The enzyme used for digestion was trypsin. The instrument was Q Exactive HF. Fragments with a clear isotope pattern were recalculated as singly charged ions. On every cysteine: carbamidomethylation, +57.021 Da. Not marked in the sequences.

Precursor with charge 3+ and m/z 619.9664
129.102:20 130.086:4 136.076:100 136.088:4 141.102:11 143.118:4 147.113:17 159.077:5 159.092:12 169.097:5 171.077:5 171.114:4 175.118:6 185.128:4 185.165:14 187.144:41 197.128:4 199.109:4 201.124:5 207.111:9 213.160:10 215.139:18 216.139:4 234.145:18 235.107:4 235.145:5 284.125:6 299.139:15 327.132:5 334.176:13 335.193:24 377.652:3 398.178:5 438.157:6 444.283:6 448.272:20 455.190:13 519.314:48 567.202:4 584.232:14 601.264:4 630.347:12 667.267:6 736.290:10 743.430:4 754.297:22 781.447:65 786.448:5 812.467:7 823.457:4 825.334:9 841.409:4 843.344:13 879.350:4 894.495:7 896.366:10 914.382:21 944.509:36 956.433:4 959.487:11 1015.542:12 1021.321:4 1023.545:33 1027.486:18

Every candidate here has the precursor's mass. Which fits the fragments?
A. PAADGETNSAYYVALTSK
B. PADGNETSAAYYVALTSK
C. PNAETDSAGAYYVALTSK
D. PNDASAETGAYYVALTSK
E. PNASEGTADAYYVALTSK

B, sequence PADGNETSAAYYVALTSK.

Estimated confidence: near certain, 99%
Interpreted peaks: y1-H2O 129.102; y1-NH3 130.086; imm. Y 136.076; a2 141.102; VA-CO internal 143.118; y1 147.113; SA internal 159.077; y3-H2O(2+) 159.092; b2 169.097; VA internal 171.114; AL internal 185.128; LT-CO internal 187.144; LT-H2O internal 197.128; AY-CO internal 207.111; LT internal 215.139; y2 234.145; AY internal 235.107; b3 284.125; YY-CO internal 299.139; YY internal 327.132; YVA internal 334.176; y3 335.193; y4 448.272; b5 455.190; y5 519.314; b6-NH3 567.202; b6 584.232; b7-H2O 667.267; b8-H2O 754.297; y7 781.447; b9-H2O 825.334; b9 843.344; b10 914.382; y8 944.509; y9 1015.542